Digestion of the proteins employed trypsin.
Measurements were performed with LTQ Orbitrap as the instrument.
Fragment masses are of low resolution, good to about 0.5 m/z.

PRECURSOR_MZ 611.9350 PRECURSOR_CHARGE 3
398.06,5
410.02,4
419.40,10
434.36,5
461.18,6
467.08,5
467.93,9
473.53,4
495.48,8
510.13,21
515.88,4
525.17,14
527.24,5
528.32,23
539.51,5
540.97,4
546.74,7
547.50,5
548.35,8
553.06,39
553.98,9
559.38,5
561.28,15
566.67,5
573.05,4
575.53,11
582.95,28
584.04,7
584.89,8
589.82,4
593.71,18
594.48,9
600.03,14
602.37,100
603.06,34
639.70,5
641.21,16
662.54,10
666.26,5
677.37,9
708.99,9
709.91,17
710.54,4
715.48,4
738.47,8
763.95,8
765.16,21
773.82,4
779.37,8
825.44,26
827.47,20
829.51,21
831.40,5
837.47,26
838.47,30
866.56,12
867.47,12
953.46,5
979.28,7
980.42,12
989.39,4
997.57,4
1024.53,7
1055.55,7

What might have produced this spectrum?
1. SAEQHLISMC[+57.0215]EDHDR[+6.0201] - confident, 99%

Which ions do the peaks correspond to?
548.35 is y4+ | 677.37 is y5+ | 837.47 is y6+ | 419.40 is y6++ | 1055.55 is y8+ | 528.32 is y8++ | 584.89 is y9++ | 709.91 is y11++ | 838.47 is y13++ | 553.06 is b5+ | 779.37 is b7+ | 866.56 is b8+ | 997.57 is b9+ | 827.47 is b14++ | 553.98 is b5+ isotope